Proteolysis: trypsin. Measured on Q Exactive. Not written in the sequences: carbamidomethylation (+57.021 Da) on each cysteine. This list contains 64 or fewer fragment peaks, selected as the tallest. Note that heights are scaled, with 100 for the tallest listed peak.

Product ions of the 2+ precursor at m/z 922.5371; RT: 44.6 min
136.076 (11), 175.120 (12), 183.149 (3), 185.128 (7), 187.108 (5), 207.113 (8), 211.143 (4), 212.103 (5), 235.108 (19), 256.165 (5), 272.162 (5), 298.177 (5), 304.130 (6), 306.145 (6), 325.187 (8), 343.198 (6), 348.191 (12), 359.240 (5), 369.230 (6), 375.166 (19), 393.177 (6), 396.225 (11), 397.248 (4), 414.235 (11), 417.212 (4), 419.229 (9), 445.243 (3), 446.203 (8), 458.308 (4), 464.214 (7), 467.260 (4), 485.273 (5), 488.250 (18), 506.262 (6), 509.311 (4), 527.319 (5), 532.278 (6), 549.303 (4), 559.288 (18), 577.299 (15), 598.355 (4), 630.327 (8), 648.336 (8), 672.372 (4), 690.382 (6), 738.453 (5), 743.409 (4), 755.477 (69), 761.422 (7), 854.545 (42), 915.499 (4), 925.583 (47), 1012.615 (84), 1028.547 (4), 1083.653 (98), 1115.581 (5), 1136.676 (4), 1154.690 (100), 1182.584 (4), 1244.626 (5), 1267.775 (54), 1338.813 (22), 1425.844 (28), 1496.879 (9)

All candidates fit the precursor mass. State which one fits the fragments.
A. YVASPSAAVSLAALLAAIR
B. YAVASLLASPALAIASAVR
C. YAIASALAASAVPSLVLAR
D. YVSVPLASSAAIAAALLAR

YAIASALAASAVPSLVLAR, candidate C.

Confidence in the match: very strong, 99%
Marked peaks:
175.120,y1
359.240,y3
458.308,y4
755.477,y7
854.545,y8
925.583,y9
1012.615,y10
1083.653,y11
1154.690,y12
1267.775,y13
1338.813,y14
1425.844,y15
1496.879,y16
235.108,b2
348.191,b3
419.229,b4
506.262,b5
577.299,b6
690.382,b7
761.422,b8
738.453,y7-NH3
1136.676,y12-H2O
488.250,b5-H2O
559.288,b6-H2O
672.372,b7-H2O
743.409,b8-H2O
207.113,a2
549.303,a6
185.128,internal AI
256.165,internal AIA
272.162,internal IAS
298.177,internal PSL
343.198,internal AIAS
397.248,internal VPSL
136.076,imm. Y